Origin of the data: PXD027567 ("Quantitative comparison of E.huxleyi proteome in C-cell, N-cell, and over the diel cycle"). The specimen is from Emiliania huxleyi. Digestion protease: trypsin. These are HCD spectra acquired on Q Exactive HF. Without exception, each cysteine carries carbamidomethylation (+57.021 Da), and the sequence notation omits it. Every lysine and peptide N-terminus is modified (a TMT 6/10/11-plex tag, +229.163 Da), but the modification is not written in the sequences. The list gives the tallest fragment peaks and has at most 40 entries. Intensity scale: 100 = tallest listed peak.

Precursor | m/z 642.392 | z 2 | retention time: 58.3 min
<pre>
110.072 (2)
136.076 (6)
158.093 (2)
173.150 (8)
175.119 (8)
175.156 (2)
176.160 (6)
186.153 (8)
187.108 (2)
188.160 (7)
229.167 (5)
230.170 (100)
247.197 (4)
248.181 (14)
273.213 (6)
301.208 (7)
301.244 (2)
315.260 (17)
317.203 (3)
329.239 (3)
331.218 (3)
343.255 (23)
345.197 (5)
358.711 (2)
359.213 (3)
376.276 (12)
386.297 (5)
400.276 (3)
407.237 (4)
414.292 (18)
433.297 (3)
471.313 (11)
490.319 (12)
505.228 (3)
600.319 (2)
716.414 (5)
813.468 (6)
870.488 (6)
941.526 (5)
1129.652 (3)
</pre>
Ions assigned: tag ion (230.17); a1 (315.26); b1 (343.26); y5++ (358.71); y1 (376.28); a2 (386.30); y6++ (407.24); b2 (414.29); y2 (433.30); b3 (471.31); y3 (490.32); y5 (716.41); y6 (813.47); y7 (870.49); y8 (941.53)
Matches:
#1 LAGPPEGGK [0.99]
Modified residues: only the fixed ones; Elemental formula: C52[13C]8H100N12[15N]2O16; Monoisotopic mass: 1282.7651 Da; Share of listed intensity explained: 67%; Bond coverage: 7 of 8; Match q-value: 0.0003; Measured neutral mass: 1282.769 Da; Residues the ladder does not order: P5-E6